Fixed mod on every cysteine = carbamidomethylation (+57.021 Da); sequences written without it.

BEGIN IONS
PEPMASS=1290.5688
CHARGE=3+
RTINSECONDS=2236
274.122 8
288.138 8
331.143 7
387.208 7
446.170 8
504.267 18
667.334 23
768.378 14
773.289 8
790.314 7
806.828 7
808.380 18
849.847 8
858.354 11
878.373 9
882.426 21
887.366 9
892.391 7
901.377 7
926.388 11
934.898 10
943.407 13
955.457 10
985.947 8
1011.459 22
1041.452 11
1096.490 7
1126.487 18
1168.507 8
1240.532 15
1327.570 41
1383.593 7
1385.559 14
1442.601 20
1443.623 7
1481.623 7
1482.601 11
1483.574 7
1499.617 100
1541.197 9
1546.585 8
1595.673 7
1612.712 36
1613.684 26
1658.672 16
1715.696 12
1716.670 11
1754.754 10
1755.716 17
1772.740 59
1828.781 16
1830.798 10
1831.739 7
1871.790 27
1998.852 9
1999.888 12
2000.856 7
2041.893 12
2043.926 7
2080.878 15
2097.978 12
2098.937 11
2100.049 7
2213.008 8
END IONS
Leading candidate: SNMNDEVLQHGCCLGLGLVCLGDSNDENTYDELK, secure, 99%
Modified residues: only the fixed ones
Chemical formula: C157H249N45O61S4
Theoretical neutral mass: 3868.6648 Da
Share of listed intensity explained: 69%
Neutral mass: 3868.685 Da
Annotated peaks:
- internal CL, 274.122
- internal CLG, 331.143
- internal CLGD, 446.170
- y4, 504.267
- y5, 667.334
- y6, 768.378
- b13(2+), 773.289
- b7, 790.314
- b15-NH3(2+), 849.847
- b15(2+), 858.354
- y7, 882.426
- b17-NH3(2+), 934.898
- b17(2+), 943.407
- y8, 1011.459
- y9, 1126.487
- b10, 1168.507
- y10, 1240.532
- y11, 1327.570
- b12, 1385.559
- y12, 1442.601
- y13-H2O, 1481.623
- y13-NH3, 1482.601
- y13, 1499.617
- y14-NH3, 1595.673
- y14, 1612.712
- b14, 1658.672
- b15, 1715.696
- y15-NH3, 1755.716
- y15, 1772.740
- b16, 1828.781
- y16, 1871.790
- b18, 1998.852
- y18, 2041.893
- b19, 2097.978

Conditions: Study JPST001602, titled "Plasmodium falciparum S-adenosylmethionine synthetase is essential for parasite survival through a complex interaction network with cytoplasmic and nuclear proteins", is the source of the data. Sample conditions: organism: Plasmodium falciparum; strain: NF54; extract: streptavidin pull-down of biotinylated proteins; method: nanoLC-MS/MS Orbitrap Exploris 480 DDA positive mode. Proteins were digested with trypsin. Fragmentation was done with HCD.